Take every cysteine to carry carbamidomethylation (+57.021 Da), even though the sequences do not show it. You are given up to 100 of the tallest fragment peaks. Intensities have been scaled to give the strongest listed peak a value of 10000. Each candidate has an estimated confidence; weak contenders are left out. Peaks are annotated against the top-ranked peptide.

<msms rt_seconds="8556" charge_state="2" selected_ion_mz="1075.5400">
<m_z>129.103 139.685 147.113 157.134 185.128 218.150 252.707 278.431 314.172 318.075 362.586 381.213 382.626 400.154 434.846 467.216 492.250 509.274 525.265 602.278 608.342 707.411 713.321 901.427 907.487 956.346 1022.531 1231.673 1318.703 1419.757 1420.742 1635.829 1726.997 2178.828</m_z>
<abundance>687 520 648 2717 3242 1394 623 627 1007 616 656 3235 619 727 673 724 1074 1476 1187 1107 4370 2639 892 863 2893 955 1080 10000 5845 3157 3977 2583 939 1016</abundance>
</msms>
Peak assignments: y1 +K (147.11), y2 +A (218.15), y3 +Y (381.21), y4 +Q (509.27), y5 +V (608.34), y6 +V (707.41), y8 +AE (907.49), y11 +PLN (1231.67), y12 +S (1318.70), y13 +T (1419.76), y15 +SQ(deam) (1635.83), b2 +AI (185.13), b3 +E (314.17), b6 +SNS (602.28), y1-H2O (129.10), y4-NH3 (492.25), a2 (157.13), int PLNAE (525.27)
Proposed sequence: AIESNSQ(deam)TSPLNAEVVQYAK
ID confidence: 90%
Also possible: AIESNSQTSPLNAEVVQYAK selected as M+1 (prob. 10%)
Deamidation and a 13C precursor both add about 1 Da.
Matched intensity: 76%
Cleavages seen: 14 of 19
Protein match: F-box/LRR-repeat protein 4 (FBXL4, Q9UKA2)
Position in protein: 37-56
Protein's organism: Homo sapiens
Observed mass: 2149.065 Da
Residues the ladder does not order: A1-I2, S4-N5, P10-N12, A13-E14

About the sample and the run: Sample from Homo sapiens. Experimental condition: strain: HEK293T; material: cells; method: Q Exactive, data-dependent MS/MS. Protease used: trypsin. For these spectra the fragmentation method was HCD.